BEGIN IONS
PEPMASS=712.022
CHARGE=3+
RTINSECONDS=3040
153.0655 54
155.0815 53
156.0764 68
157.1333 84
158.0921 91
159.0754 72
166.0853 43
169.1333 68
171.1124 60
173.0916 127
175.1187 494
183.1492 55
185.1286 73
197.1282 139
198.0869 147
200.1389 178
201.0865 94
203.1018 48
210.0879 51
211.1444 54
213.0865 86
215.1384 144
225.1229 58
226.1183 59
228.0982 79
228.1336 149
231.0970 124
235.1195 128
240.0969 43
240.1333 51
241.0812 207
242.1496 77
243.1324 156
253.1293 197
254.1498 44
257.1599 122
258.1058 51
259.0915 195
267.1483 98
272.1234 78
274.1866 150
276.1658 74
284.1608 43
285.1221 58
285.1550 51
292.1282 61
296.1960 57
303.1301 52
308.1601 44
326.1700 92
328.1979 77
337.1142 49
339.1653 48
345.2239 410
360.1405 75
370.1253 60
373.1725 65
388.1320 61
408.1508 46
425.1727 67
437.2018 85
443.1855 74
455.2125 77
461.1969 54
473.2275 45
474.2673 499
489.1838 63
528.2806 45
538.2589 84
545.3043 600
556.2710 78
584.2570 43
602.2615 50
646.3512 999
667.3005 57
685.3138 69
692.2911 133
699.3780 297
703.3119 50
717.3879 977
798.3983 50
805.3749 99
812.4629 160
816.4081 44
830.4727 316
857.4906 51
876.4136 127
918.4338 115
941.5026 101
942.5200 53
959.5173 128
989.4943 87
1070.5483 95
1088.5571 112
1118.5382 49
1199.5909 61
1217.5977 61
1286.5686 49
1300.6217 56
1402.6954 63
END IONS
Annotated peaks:
646.3512 → y6
717.3879 → y7
545.3043 → y5
474.2673 → y4
175.1187 → y1
345.2239 → y3
830.4727 → y8
699.3780 → y7-H2O
241.0812 → internal EE-H2O
259.0915 → internal EE
812.4629 → y8-H2O
243.1324 → internal LE
274.1866 → y2
198.0869 → b3-H2O
215.1384 → internal LT
197.1282 → internal LT-H2O
959.5173 → y9
173.0916 → internal AT
231.0970 → internal TE
257.1599 → y2-NH3
1088.5571 → y10
941.5026 → y9-H2O
1070.5483 → y10-H2O
201.0865 → internal AE
158.0921 → y1-NH3
213.0865 → internal TE-H2O
157.1333 → internal AL-CO
556.2710 → b7-H2O
272.1234 → internal AEA
328.1979 → y3-NH3
360.1405 → internal TEE
443.1855 → b6-H2O
185.1286 → internal AL
159.0754 → internal SA
685.3138 → b8-H2O
373.1725 → internal ATAE
489.1838 → internal TEEE
1217.5977 → y11
1199.5909 → y11-H2O
388.1320 → internal EEE
171.1124 → internal AV
370.1253 → internal EEE-H2O
285.1221 → b4-H2O
225.1229 → internal LE-H2O
461.1969 → b6
155.0815 → internal AT-H2O
303.1301 → b4
798.3983 → b9-H2O
1286.5686 → b13-H2O
203.1018 → internal TE-CO
528.2806 → y5-NH3
816.4081 → b9
Ranking:
* GSASSALELTEEELATAEAVR - 99%
Calculated mass: 2133.0437 Da; Bond coverage: 14 of 20; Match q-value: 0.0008; Precursor neutral mass: 2133.044 Da; Residues the ladder does not order: G1-S4, S5-A6, L7-L9

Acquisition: Experimental condition: genotype: wild type. Digestion: trypsin. The data were collected using HCD fragmentation.